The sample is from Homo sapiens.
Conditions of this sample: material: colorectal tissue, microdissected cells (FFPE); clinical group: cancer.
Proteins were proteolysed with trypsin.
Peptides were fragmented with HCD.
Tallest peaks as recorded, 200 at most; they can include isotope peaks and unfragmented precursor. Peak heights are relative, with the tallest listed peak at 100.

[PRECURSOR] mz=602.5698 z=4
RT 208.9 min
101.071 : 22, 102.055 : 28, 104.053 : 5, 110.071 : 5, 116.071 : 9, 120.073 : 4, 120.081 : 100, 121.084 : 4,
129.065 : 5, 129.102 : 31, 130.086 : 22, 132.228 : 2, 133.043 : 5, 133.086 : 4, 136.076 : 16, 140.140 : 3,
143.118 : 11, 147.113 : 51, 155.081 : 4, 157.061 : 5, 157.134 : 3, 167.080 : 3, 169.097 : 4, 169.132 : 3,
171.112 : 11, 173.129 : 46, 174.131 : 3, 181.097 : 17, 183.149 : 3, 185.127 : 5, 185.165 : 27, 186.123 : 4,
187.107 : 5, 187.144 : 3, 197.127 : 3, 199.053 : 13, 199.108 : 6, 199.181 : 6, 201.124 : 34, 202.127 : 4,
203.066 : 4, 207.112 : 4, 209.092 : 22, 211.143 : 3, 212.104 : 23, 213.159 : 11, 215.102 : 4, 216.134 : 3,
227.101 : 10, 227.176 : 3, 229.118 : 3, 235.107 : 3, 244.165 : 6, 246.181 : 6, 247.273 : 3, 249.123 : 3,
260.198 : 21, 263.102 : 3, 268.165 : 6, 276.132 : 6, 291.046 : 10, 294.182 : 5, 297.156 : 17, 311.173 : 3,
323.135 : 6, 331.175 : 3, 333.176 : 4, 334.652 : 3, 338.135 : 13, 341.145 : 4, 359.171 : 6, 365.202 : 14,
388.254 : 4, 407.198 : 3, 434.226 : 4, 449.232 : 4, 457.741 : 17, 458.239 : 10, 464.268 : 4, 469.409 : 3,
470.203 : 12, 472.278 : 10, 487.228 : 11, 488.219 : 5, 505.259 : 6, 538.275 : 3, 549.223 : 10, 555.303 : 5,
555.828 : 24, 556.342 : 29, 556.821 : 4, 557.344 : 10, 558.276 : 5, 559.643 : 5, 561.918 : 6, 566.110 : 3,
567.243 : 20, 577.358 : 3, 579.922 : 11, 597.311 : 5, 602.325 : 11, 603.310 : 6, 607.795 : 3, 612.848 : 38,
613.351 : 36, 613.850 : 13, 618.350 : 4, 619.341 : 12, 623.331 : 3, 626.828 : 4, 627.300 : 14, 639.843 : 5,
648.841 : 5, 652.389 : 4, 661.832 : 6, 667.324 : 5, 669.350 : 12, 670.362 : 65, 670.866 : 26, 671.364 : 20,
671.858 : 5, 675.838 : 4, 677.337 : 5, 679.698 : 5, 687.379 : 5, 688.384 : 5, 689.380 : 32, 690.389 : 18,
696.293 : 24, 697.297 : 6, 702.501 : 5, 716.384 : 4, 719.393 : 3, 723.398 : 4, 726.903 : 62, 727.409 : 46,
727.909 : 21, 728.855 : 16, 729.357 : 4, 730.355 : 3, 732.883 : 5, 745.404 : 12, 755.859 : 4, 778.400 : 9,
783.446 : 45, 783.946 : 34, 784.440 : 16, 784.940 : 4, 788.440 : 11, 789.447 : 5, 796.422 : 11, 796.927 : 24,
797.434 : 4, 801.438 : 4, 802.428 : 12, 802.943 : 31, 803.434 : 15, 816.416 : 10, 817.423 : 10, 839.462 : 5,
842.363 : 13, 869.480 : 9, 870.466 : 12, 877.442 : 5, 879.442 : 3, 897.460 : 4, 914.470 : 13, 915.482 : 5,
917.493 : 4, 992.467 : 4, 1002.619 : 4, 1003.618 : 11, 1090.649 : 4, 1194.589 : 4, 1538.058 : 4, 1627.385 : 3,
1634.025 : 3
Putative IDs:
1) EPEPNFQLLDNPARVMPAQLK | 0.99
Mods: none
Molecular formula: C107H171N29O32S
Calculated mass: 2406.2366 Da
Intensity explained: 52%
Protein: 26S proteasome non-ATPase regulatory subunit 1 (PSMD1, Q99460)
Residues: 870-890
Annotated peaks:
147.113	y1
260.198	y2
388.254	y3
556.342	y5
687.379	y6
555.828	y10++
612.848	y11++
670.362	y12++
726.903	y13++
783.446	y14++
227.101	b2
567.243	b5
842.363	b7
129.102	y1-H2O
130.086	y1-NH3
209.092	b2-H2O
338.135	b3-H2O
549.223	b5-H2O
696.293	b6-H2O
102.055	a1
199.108	a2
169.097	int PA
199.181	int LL-CO
201.124	int LD-CO
212.104	int PN
227.176	int LL
229.118	int LD
276.132	int FQ
297.156	int PAQ
323.135	int EPN-H2O
341.145	int EPN
359.171	int PNF
487.228	int PNFQ
101.071	Imm-Q
104.053	Imm-M
120.081	Imm-F
121.084	Imm-F isotope
202.127	int LD-CO isotope
557.344	y5 isotope
613.351	y11++ isotope
613.850	y11++ 2nd isotope
670.866	y12++ isotope
671.364	y12++ 2nd isotope
688.384	y6 isotope
697.297	b6-H2O isotope
727.409	y13++ isotope
727.909	y13++ 2nd isotope
783.946	y14++ isotope